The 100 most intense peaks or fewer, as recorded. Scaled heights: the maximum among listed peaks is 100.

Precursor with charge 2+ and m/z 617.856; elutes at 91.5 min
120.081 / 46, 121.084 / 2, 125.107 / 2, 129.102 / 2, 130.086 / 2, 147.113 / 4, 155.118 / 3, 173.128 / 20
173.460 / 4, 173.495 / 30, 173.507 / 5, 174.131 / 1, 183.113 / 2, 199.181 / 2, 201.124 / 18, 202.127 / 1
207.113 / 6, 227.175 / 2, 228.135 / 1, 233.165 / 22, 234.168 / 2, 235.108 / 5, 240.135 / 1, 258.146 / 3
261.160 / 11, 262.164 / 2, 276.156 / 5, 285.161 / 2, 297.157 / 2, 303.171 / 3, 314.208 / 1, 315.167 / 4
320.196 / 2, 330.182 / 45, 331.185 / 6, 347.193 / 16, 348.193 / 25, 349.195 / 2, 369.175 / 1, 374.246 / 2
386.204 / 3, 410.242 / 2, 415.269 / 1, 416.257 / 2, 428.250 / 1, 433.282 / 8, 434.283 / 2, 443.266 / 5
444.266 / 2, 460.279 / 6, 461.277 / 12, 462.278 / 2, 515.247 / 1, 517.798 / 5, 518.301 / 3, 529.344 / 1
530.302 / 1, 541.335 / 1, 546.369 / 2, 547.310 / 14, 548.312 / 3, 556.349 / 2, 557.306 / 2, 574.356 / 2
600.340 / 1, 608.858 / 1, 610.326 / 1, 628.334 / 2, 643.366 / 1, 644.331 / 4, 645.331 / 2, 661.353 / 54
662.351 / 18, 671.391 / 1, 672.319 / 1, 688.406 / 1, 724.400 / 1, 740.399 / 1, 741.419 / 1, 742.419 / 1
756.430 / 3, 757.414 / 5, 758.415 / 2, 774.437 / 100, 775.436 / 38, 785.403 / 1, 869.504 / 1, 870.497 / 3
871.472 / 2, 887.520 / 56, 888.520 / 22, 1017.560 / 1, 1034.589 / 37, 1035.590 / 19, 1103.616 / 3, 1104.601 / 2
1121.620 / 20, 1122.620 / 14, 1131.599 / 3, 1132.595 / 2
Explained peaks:
ion	m/z
y1 +K	147.113
y2 +E	276.156
y3 +A	347.193
y4 +I	460.279
y5 +S	547.310
y6 +N	661.353
y7 +L	774.437
y8 +L	887.520
y9 +F	1034.589
y9²⁺	517.798
y10 +S	1121.620
b2 +LS	201.124
b3 +F	348.193
b4 +L	461.277
b5 +L	574.356
b6 +N	688.406
y1-H2O	129.102
y1-NH3	130.086
y2-H2O	258.146
y6-NH3	644.331
y7-H2O	756.430
y8-H2O	869.504
y9-NH3	1017.560
y10-H2O	1103.616
y10-NH3	1104.601
b2-H2O	183.113
b3-H2O	330.182
b4-H2O	443.266
b5-H2O	556.349
a2	173.128
a3	320.196
a4	433.282
a5	546.369
parent-H2O²⁺	608.858
LL-CO internal	199.181
SF-CO internal	207.113
LL internal	227.175
LN internal	228.135
FL-CO internal	233.165
SF internal	235.108
FL internal	261.160
LNS-H2O internal	297.157
LNS internal	315.167
FLL internal	374.246
NSIA internal	386.204
LLNS internal	428.250
imm(F)	120.081
imm(F) isotope	121.084
b2 isotope	202.127
FL-CO internal isotope	234.168
FL internal isotope	262.164
b3-H2O isotope	331.185
b3 isotope	349.195
a4 isotope	434.283
b4-H2O isotope	444.266
b4 isotope	462.278
y9²⁺ isotope	518.301
y5 isotope	548.312
y6-NH3 isotope	645.331
y6 isotope	662.351
y7 isotope	775.436
y8 isotope	888.520
y9 isotope	1035.590
y10 isotope	1122.620
Possible identities:
1. LSFLLNSIAEK, probability 99%
Modifications: none; Chemical formula: C57H95N13O17; Matched intensity: 89%; Bond coverage: 10 of 10; Source protein: BPI fold containing family B member 1 (BPIFB1, A0A4X1T1S8); Residues: 168-178; Measured neutral mass: 1233.697 Da; Residues whose order the peaks leave open: none

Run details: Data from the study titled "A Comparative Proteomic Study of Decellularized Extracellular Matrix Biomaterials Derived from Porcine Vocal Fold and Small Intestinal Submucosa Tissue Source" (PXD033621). The specimen is from Sus scrofa. Experimental condition: material: vocal fold; treatment: native (not decellularized). Digestion of the proteins employed trypsin. What were the spectra measured on? Orbitrap Fusion.